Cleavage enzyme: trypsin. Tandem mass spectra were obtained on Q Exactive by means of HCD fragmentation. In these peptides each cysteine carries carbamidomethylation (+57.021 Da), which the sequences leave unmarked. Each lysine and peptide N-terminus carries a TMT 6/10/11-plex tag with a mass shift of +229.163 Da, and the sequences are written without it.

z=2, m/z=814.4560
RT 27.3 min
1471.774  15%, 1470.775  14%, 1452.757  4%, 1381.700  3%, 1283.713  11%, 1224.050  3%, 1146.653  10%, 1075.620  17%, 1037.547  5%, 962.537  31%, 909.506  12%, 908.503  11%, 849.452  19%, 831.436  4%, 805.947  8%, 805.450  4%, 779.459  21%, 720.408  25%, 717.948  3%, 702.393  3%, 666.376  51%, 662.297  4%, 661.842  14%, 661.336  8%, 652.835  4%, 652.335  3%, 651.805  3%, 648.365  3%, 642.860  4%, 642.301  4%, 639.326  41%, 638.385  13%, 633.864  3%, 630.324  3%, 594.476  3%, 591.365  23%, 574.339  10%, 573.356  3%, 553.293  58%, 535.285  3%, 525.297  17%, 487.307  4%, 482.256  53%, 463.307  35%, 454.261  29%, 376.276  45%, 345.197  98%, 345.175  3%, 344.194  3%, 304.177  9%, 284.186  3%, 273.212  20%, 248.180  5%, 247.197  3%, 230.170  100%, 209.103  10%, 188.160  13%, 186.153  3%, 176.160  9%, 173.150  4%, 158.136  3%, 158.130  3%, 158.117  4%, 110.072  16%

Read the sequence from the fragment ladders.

In neutral form, the 2+ precursor at m/z 814.4560 has a mass of 1626.897 Da.

We read the y series from the C-terminus, starting from water plus a proton (19.018):
y1 376.276: +357.258 = K(+229.16)
y2 463.307: +87.031 = S
y3 591.365: +128.058 = Q
y4 720.408: +129.043 = E
y5 849.452: +129.044 = E
y6 962.537: +113.085 = L/I
y7 1075.620: +113.083 = L/I
y8 1146.653: +71.033 = A
y9 1283.713: +137.060 = H
Remainder from the last y ion to MH+: 344.19 = D with the terminal +229.16

b ladder (N-terminus first), start = proton (1.007):
b1 345.197: +344.190 = D with the terminal +229.16
b2 482.256: +137.059 = H
b3 553.293: +71.037 = A
b4 666.376: +113.083 = L/I
b5 779.459: +113.083 = L/I
b6 908.503: +129.044 = E
b7 1037.547: +129.044 = E
How far from the last b ion to MH+ minus water? 572.35 = unidentified residues

The peptide in the match is DHALLEEQSK, at 1626.898 Da by calculation. The ladders do not distinguish L from I.

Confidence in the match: almost certain
Marked peaks:
230.170 → cleaved tag
345.197 → b1
553.293 → b3
482.256 → b2
666.376 → b4
376.276 → y1
463.307 → y2
962.537 → y6
454.261 → a2
720.408 → y4
591.365 → y3
779.459 → b5
849.452 → y5
1075.620 → y7
525.297 → a3
110.072 → Imm-H
638.385 → a4
909.506 → b6 iso1
1283.713 → y9
908.503 → b6
209.103 → internal HA
1146.653 → y8
574.339 → y3-NH3
805.947 → precursor-NH3++
1037.547 → b7
805.450 → precursor-H2O++
831.436 → y5-H2O
573.356 → y3-H2O
535.285 → b3-H2O
648.365 → b4-H2O
702.393 → y4-H2O